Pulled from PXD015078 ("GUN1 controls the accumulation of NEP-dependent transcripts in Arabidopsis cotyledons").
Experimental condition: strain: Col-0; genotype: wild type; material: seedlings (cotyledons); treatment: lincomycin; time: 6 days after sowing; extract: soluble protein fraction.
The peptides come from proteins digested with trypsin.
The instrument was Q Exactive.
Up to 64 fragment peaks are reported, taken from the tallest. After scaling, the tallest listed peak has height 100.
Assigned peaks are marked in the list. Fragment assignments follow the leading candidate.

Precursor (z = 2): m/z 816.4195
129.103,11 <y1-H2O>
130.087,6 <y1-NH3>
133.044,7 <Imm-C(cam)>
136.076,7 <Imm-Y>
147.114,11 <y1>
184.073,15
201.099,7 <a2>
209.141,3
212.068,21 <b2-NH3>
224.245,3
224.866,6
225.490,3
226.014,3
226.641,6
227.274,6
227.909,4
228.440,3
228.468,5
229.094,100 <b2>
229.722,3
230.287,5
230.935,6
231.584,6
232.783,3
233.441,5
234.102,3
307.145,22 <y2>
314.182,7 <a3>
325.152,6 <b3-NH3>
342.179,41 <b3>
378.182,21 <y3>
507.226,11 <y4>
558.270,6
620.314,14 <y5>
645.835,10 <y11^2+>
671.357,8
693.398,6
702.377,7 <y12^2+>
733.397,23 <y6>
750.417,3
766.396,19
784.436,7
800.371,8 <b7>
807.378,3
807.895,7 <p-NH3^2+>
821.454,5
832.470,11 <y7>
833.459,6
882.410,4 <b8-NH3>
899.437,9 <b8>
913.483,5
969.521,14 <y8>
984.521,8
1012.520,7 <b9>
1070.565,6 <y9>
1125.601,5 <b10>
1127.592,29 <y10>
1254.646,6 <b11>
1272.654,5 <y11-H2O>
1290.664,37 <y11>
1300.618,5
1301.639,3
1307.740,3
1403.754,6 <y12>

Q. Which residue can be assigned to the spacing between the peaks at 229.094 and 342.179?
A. Gap of 113.085 observed, consistent with residue mass 113.084 for leucine or isoleucine (L/I).

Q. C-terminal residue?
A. That is lysine (K).

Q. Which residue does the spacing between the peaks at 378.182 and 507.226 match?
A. It works out to 129.044, which fits glutamate (E) (residue mass 129.043).

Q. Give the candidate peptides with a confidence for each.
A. {"NNIYGTHVLLEAC[+57.0215]K": "99%"}

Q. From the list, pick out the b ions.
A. b2, b3, b7, b8, b9, b10 and b11.